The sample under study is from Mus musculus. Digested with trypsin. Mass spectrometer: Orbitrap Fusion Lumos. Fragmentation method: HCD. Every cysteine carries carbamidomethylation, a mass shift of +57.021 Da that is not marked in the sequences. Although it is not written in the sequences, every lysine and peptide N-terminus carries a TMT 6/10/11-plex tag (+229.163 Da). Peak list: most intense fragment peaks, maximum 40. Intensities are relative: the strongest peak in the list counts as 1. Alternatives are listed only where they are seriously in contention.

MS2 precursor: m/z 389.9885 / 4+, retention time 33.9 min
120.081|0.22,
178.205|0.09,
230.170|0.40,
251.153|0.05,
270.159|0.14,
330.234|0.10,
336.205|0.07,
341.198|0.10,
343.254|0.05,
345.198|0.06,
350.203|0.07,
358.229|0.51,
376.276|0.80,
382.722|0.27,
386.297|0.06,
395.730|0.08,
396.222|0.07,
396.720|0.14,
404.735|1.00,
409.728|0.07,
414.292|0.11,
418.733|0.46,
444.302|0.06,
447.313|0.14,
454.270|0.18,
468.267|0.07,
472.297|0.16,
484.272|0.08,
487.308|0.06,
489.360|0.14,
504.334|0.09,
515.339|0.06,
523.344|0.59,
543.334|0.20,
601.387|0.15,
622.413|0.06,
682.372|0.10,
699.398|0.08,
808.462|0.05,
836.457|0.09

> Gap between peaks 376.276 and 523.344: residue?
Observed difference: 147.068. Matching residue: phenylalanine (F). Residue mass: 147.068.

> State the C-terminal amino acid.
Residue: lysine (K).

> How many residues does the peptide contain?
The peptide has 9 residues.

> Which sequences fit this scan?
DRPTHVVFK (prob. 99%)

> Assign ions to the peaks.
120.081 F immonium
230.170 cleaved tag
251.153 b2 2+
336.205 int. HVV
341.198 b4-H2O 2+
345.198 b1
350.203 b4 2+
376.276 y1
409.728 b5-H2O 2+
418.733 b5 2+
468.267 b6 2+
484.272 b2-NH3
523.344 y2
622.413 y3
682.372 b4-NH3
699.398 b4
808.462 a5
836.457 b5

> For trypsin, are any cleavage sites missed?
There are none.

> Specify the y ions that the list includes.
y1, y2 and y3.

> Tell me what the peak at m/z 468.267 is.
Peak m/z 468.267 -> b6 2+: the first 6 residues (DRPTHV), charge 2+.

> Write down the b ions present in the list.
b1, b2, b4, b5 and b6.